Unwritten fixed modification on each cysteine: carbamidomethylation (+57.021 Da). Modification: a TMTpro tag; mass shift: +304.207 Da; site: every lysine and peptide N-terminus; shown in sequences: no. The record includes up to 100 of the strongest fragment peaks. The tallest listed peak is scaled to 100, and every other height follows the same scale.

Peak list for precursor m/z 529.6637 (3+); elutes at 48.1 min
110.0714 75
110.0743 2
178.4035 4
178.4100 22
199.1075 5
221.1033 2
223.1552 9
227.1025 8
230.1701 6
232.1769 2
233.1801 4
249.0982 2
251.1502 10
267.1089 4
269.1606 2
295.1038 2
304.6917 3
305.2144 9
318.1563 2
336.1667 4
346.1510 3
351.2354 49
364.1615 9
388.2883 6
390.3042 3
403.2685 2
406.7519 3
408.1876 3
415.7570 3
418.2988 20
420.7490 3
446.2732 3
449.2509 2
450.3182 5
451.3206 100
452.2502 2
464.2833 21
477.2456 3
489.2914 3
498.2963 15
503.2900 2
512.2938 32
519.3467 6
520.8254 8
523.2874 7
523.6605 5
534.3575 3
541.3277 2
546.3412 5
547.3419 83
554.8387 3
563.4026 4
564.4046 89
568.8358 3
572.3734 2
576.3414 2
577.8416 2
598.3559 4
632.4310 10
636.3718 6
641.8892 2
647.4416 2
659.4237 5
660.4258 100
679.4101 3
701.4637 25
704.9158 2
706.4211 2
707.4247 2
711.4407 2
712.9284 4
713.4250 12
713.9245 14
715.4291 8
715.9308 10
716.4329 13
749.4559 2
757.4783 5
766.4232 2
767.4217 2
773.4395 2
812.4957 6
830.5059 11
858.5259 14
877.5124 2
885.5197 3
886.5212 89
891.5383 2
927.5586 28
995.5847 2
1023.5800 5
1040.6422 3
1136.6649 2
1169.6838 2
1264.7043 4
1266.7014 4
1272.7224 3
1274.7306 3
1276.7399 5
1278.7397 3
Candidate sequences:
1. LELPEHLK - secure
Chemical formula: C61[13C]14H125N13[15N]4O19
Taxon: Homo sapiens
Order not fixed by the main ion series: none
Annotation: 110.07 is imm. H | 199.11 is internal PE-28 | 223.16 is internal HL-28 | 227.10 is internal PE | 249.10 is internal EH-18 | 251.15 is internal HL | 267.11 is internal EH | 305.21 is cleaved tag | 346.15 is internal PEH-18 | 351.24 is y3^2+ | 364.16 is internal PEH | 390.30 is a1 | 406.75 is y4-18^2+ | 415.76 is y4^2+ | 418.30 is b1 | 451.32 is y1 | 464.28 is y5^2+ | 477.25 is internal LPEH | 503.29 is b6-18^2+ | 512.29 is b6^2+ | 519.35 is a2 | 520.83 is y6^2+ | 523.66 is parent-18^3+ | 547.34 is b2 | 564.40 is y2 | 568.84 is b7^2+ | 576.34 is y7-18^2+ | 632.43 is a3 | 660.43 is b3 | 701.46 is y3 | 757.48 is b4 | 812.50 is y4-18 | 830.51 is y4 | 858.53 is a5 | 886.52 is b5 | 927.56 is y5 | 995.58 is a6 | 1023.58 is b6 | 1040.64 is y6 | 1136.66 is b7 | 1169.68 is y7

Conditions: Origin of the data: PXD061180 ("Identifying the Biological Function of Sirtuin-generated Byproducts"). Species: Homo sapiens. The sample: strain: HCT116; material: cell lysate; extract: soluble fraction after 48-58 °C heat gradient; multiplexed treatments: water control, O-acetyl-ADP-ribose, ADP-ribose, nicotinamide, NAD, AMP (1 mM each). Digestion enzyme: trypsin. MS instrument: Orbitrap Fusion Lumos | fragmentation: HCD.